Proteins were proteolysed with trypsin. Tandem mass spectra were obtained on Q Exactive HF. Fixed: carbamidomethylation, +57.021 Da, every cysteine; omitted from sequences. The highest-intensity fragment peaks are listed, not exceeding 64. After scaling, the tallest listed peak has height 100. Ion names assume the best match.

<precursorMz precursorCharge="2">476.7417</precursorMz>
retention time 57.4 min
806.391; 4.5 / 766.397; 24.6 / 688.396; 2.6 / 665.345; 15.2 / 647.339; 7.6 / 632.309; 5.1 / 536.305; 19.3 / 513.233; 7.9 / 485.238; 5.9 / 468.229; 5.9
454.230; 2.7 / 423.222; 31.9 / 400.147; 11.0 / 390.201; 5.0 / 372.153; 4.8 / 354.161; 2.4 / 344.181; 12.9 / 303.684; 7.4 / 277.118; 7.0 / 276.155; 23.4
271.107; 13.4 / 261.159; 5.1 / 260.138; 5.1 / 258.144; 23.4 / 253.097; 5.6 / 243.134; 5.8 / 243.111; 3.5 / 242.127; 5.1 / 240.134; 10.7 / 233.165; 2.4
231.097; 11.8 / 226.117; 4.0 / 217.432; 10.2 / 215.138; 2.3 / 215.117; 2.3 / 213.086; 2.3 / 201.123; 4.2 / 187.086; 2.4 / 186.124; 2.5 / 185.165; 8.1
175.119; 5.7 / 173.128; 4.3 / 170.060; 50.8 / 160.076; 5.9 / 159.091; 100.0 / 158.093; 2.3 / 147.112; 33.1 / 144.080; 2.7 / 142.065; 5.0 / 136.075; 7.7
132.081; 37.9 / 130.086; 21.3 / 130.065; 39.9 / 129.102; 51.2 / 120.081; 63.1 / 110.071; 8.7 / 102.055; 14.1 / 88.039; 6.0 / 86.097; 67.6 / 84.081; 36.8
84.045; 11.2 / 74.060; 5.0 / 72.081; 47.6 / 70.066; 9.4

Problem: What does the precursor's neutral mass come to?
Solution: 951.469 Da, found by subtracting 1.00728 from the m/z and multiplying the difference by 2.

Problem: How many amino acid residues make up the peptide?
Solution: 7 residues long.

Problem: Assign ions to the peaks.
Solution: y(1)+ +K = 147.112, y(2)+ +E = 276.155, y(3)+ +F = 423.222, y(4)+ +L = 536.305, y(5)+ +E = 665.345, y(6)+ +T = 766.397, y(1)-H2O+ = 129.102, y(1)-NH3+ = 130.086, y(2)-H2O+ = 258.144, y(5)-H2O+ = 647.339, a(2)+ = 260.138, prec-NH3++ = 468.229, int TE-H2O = 213.086, int EL-CO = 215.138, int TE = 231.097, int LF-CO = 233.165, int EL = 243.134, int LF = 261.159, int FE = 277.118, int TEL = 344.181, int ELF = 390.201, T immonium = 74.060, E-H2O immonium = 84.045, K-NH3 immonium = 84.081, L/I immonium = 86.097, E immonium = 102.055, F immonium = 120.081, W immonium = 159.091

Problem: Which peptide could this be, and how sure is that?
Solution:
#1 WTELFEK, probability 0.99